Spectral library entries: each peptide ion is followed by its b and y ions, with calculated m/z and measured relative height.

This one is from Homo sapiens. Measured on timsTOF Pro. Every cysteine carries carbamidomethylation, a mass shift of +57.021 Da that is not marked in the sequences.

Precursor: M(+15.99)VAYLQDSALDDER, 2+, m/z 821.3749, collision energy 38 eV
<304.1616, 67> = y2
<318.1482, 61> = b3
<419.1885, 100> = y3
<481.2115, 59> = b4
<534.2155, 61> = y4
<594.2956, 26> = b5
<647.2995, 65> = y5
<718.3366, 48> = y6
<722.3542, 47> = b6
<805.3687, 85> = y7
<920.3956, 52> = y8
<1048.4541, 73> = y9
<1161.5382, 24> = y10
<1324.6016, 54> = y11
<1395.6387, 52> = y12

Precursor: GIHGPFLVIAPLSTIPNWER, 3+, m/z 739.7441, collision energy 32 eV
<308.1717, 34> = b3
<351.1719, 34> = y5(2+)
<411.2371, 29> = b8(2+)
<467.7791, 47> = b9(2+)
<503.2976, 64> = b10(2+)
<551.8240, 50> = b11(2+)
<604.2838, 11> = y4
<606.8222, 36> = y10(2+)
<608.3661, 31> = b12(2+)
<609.3143, 31> = b6
<642.3408, 32> = y11(2+)
<701.3365, 100> = y5
<722.3984, 19> = b7
<748.4170, 15> = y13(2+)
<814.4206, 39> = y6
<821.4669, 23> = b8
<915.4683, 23> = y7
<934.5509, 25> = b9
<1002.5003, 42> = y8
<1005.5880, 73> = b10
<1115.5844, 31> = y9
<1212.6372, 30> = y10
<1283.6743, 17> = y11

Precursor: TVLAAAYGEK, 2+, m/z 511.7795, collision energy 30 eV
<276.1554, 97> = y2
<314.2074, 46> = b3
<333.1768, 56> = y3
<385.2445, 32> = b4
<496.2402, 71> = y4
<567.2773, 47> = y5
<638.3144, 100> = y6
<709.3516, 74> = y7
<747.4036, 45> = b8
<822.4356, 78> = y8
<876.4462, 54> = b9
<921.5040, 13> = y9

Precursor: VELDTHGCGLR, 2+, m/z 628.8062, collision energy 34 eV
<229.1183, 47> = b2
<288.2030, 20> = y2
<342.2024, 34> = b3
<345.2245, 35> = y3
<457.2293, 35> = b4
<505.2551, 18> = y4
<558.2770, 4> = b5
<562.2766, 100> = y5
<695.3359, 27> = b6
<699.3355, 34> = y6
<752.3574, 5> = b7
<800.3832, 33> = y7
<912.3880, 8> = b8
<915.4102, 60> = y8
<1028.4941, 32> = y9
<1082.4935, 9> = b10
<1157.5367, 5> = y10

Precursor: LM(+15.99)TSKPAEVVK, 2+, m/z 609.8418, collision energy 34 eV
<261.1267, 58> = b2
<642.3821, 41> = y6
<770.4771, 100> = y7
<857.5091, 47> = y8
<958.5568, 61> = y9
<973.5023, 21> = b9

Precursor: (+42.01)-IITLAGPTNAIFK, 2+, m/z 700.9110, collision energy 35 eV
<269.1860, 38> = b2
<294.1812, 23> = y2
<370.2336, 100> = b3
<407.2653, 26> = y3
<478.3024, 19> = y4
<483.3177, 43> = b4
<554.3548, 64> = b5
<592.3453, 28> = y5
<611.3763, 29> = b6
<693.3930, 32> = y6
<790.4457, 42> = y7
<809.4767, 15> = b8
<847.4672, 54> = y8
<918.5043, 99> = y9
<994.5568, 26> = b10
<1031.5884, 29> = y10
<1132.6361, 95> = y11

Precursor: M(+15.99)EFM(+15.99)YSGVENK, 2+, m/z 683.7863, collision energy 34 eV
<390.1983, 100> = y3
<424.1537, 67> = b3
<489.2667, 74> = y4
<546.2882, 74> = y5
<571.1891, 67> = b4
<633.3203, 42> = y6
<796.3835, 13> = y7
<943.4189, 39> = y8
<1090.4874, 51> = y9